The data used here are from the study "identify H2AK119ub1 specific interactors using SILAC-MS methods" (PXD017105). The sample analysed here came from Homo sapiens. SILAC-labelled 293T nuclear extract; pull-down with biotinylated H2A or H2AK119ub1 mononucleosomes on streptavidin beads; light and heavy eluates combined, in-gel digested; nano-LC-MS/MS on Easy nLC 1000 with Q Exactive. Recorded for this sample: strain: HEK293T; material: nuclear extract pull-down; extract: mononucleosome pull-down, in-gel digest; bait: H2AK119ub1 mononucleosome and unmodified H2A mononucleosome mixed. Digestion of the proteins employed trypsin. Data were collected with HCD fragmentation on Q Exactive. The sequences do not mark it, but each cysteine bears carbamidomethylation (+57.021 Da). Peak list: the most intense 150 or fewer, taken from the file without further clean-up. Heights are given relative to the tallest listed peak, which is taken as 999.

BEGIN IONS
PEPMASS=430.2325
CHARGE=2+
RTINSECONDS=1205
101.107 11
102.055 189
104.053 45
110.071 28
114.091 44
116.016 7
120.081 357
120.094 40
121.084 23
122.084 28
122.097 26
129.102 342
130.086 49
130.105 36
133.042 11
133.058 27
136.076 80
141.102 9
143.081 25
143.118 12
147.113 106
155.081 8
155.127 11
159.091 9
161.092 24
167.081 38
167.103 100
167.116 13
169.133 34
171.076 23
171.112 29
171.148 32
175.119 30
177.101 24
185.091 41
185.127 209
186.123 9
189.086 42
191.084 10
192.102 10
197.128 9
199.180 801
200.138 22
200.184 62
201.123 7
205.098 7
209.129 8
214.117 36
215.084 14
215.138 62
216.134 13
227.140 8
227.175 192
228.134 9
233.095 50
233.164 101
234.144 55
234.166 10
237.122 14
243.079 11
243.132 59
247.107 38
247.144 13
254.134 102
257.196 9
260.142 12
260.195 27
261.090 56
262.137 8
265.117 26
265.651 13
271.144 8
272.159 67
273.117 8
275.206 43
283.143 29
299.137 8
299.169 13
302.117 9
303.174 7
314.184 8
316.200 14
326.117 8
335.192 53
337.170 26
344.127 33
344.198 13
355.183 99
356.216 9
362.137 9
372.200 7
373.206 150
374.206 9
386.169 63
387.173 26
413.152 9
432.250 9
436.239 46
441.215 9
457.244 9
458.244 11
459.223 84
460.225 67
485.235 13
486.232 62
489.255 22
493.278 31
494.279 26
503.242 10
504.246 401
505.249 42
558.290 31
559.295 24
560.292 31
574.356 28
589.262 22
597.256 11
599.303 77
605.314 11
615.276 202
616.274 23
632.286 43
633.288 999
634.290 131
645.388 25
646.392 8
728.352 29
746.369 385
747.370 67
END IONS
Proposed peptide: LLEMTSR[+10.0083]
Confidence: 99%
Mods: a heavy SILAC label on R7
Molecular formula: C29[13C]6H64N6[15N]4O12S
Calculated monoisotopic mass: 858.4509 Da
Precursor mass error: -0.5 ppm
Matched intensity: 57%
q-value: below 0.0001
Protein match: Ribosomal RNA processing protein 1 homolog B (RRP1B, Q14684)
Location: 307-313
Precursor neutral mass: 858.450 Da
Assignments: 185.127: y1, 272.159: y2, 373.206: y3, 504.246: y4, 633.288: y5, 746.369: y6, 227.175: b2, 356.216: b3, 167.116: y1-H2O, 486.232: y4-H2O, 615.276: y5-H2O, 199.180: a2, 161.092: TS-CO internal, 171.076: TS-H2O internal, 189.086: TS internal, 215.084: MT-H2O internal, 215.138: LE-CO internal, 233.095: MT internal, 243.079: EM-H2O internal, 243.132: LE internal, 261.090: EM internal, 344.127: EMT-H2O internal, 362.137: EMT internal, 102.055: immonium E, 104.053: immonium M, 200.184: a2 isotope, 374.206: y3 isotope, 505.249: y4 isotope, 616.274: y5-H2O isotope, 634.290: y5 isotope, 747.370: y6 isotope